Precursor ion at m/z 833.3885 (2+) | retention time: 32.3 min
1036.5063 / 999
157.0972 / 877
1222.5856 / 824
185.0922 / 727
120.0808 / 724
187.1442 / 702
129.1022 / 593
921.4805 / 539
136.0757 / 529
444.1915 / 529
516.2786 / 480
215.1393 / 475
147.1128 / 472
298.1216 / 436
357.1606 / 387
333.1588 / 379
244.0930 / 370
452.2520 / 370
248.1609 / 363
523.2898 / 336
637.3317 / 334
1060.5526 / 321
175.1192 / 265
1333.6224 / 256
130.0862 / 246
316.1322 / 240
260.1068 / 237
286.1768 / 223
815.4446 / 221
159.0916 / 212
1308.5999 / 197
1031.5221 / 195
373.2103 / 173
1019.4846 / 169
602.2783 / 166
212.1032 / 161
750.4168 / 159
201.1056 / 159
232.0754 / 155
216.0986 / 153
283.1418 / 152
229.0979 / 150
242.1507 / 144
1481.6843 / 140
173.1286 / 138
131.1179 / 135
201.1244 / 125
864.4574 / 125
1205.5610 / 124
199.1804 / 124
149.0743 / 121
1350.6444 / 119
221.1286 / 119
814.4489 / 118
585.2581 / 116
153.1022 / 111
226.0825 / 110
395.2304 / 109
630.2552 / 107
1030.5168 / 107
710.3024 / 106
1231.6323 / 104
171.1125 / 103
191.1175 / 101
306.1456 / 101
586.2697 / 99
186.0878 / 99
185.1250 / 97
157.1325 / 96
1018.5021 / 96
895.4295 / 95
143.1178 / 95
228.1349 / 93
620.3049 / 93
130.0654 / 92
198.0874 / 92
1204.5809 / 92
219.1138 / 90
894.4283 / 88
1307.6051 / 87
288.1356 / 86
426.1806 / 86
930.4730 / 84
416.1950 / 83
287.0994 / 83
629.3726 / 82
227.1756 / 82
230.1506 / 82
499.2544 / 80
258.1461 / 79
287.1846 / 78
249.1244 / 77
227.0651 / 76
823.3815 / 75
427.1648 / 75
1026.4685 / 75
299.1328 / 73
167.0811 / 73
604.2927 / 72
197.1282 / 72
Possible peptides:
#1 SPMQWN[Deamidated]GNLNAGFTK | 0.99
Modifications: deamidation on N6
Molecular formula: C73H108N20O23S
Mass error: +0.5 ppm
Matched intensity: 56%
Protein match: Amino acid transporter heavy chain SLC3A1 (SLC3A1, E1C011)
Protein positions: 500-514
Taxon: Gallus gallus
Neutral mass: 1664.762 Da
Residues whose order the peaks leave open: S1-P2
Explained peaks:
- 1036.5063: y10+
- 157.0972: a2+
- 1222.5856: y11+
- 185.0922: b2+
- 120.0808: F immonium
- 129.1022: y1-H2O+
- 921.4805: y9+
- 444.1915: b4+
- 147.1128: y1+
- 298.1216: b3-H2O+
- 357.1606: int PMQ
- 452.2520: y4+
- 248.1609: y2+
- 523.2898: y5+
- 637.3317: y6+
- 1333.6224: y12-NH3+
- 130.0862: y1-NH3+
- 316.1322: b3+
- 260.1068: int MQ
- 159.0916: W immonium
- 1019.4846: y10-NH3+
- 750.4168: y7+
- 1481.6843: y13+
- 864.4574: y8+
- 1205.5610: y11-NH3+
- 1350.6444: y12+
- 221.1286: int FT-CO
- 395.2304: y3+
- 306.1456: int GFT
- 186.0878: int NA
- 1018.5021: y10-H2O+
- 228.1349: int NL
- 620.3049: y6-NH3+
- 1204.5809: y11-H2O+
- 288.1356: a3+
- 426.1806: b4-H2O+
- 416.1950: a4+
- 287.0994: int N[Deamidated]GN
- 230.1506: y2-H2O+
- 249.1244: int FT
- 427.1648: b4-NH3+
- 167.0811: b2-H2O+

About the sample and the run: enzyme=trypsin. Instrument and fragmentation method: Q Exactive HF, HCD.